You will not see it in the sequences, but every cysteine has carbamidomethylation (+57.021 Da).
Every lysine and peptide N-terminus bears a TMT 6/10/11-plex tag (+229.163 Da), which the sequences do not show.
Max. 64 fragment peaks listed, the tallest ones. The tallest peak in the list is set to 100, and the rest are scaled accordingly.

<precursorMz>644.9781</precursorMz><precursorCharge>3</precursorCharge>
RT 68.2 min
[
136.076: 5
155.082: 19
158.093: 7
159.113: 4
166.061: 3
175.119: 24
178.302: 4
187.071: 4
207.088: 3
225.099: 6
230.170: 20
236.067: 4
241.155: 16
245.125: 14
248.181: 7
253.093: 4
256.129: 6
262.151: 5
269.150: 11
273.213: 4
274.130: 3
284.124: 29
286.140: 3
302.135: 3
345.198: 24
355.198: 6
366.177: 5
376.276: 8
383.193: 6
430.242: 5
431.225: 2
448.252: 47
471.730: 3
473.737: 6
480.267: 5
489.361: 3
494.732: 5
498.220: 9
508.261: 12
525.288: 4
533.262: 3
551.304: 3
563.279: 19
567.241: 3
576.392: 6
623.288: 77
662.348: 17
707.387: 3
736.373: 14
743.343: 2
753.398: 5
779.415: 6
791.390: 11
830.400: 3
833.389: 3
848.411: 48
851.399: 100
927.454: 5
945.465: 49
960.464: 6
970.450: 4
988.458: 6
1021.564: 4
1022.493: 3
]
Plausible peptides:
  DYDLDHPGEVDSVSR 0.99
Mods: only the fixed ones
Intensity explained: 83%
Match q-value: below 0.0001
Source protein: SURP and G-patch domain-containing protein 2 (Sugp2, Q8CH09)
Location: 181-195
Organism: Mus musculus
Neutral mass: 1931.912 Da
Order not shown by the fragments: S12-V13
What each peak is: 175.119 y1+, 262.151 y2+, 448.252 y4+, 563.279 y5+, 662.348 y6+, 791.390 y7+, 848.411 y8+, 945.465 y9+, 345.198 b1+, 508.261 b2+, 623.288 b3+, 736.373 b4+, 851.399 b5+, 988.458 b6+, 494.732 b6++, 743.343 b11++, 158.093 y1-NH3+, 245.125 y2-NH3+, 430.242 y4-H2O+, 431.225 y4-NH3+, 830.400 y8-H2O+, 927.454 y9-H2O+, 833.389 b5-H2O+, 970.450 b6-H2O+, 480.267 a2+, 960.464 a6+, 155.082 internal-PG, 187.071 internal-GE, 225.099 internal-DH-CO, 253.093 internal-DH, 284.124 internal-PGE, 286.140 internal-GEV, 302.135 internal-VDS, 366.177 internal-LDH, 383.193 internal-PGEV, 498.220 internal-PGEVD, 136.076 Imm-Y, 230.170 intact tag

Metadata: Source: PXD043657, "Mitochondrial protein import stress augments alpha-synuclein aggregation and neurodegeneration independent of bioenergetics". The material is from Mus musculus. Sample details: material: spinal cord, Triton X-100 insoluble fraction; extract: 0.5% Triton X-100 insoluble fraction. Proteins were cut into peptides with trypsin. Source instrument: Orbitrap Fusion Lumos.